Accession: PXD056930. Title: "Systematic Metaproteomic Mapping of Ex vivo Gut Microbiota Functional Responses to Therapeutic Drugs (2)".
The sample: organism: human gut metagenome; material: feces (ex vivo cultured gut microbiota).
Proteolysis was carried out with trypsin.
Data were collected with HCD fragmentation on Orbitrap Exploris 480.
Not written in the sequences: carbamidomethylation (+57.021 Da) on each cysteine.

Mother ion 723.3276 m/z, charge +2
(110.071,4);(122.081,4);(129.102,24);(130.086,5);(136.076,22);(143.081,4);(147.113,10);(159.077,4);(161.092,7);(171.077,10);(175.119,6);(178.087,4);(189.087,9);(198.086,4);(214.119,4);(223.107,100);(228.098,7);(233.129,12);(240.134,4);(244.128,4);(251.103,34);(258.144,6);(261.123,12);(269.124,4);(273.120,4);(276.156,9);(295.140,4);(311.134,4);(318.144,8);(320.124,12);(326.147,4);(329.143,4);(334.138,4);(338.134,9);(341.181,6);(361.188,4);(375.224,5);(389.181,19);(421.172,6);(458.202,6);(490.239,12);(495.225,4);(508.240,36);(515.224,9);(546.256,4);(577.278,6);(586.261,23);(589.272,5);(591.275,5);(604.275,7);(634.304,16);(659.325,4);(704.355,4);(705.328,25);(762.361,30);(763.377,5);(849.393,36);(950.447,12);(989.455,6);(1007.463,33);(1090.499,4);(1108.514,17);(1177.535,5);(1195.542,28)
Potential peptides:
1. SYSTGTSGAGSDVEK (secure, 99%)
Formula: C58H92N16O27
Explained intensity: 64%
Backbone bonds with an ion: 11 of 14
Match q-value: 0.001
Stretches of unproven order: S1-Y2, G8-A9, S11-D12
Peak labels: 129.102 [y(1)-H2O], 130.086 [y(1)-NH3], 136.076 [imm(Y)], 147.113 [y(1)], 159.077 [TG internal], 161.092 [ST-CO internal], 171.077 [ST-H2O internal], 189.087 [ST internal], 223.107 [a(2)], 251.103 [b(2)], 258.144 [y(2)-H2O], 273.120 [SGAG internal], 276.156 [y(2)], 320.124 [b(3)-H2O], 338.134 [b(3)], 375.224 [y(3)], 421.172 [b(4)-H2O], 495.225 [y(11)-H2O++], 577.278 [y(5)], 589.272 [y(13)-H2O++], 634.304 [y(6)], 762.361 [y(8)], 849.393 [y(9)], 950.447 [y(10)], 989.455 [y(11)-H2O], 1007.463 [y(11)], 1090.499 [y(12)-H2O], 1108.514 [y(12)], 1177.535 [y(13)-H2O], 1195.542 [y(13)]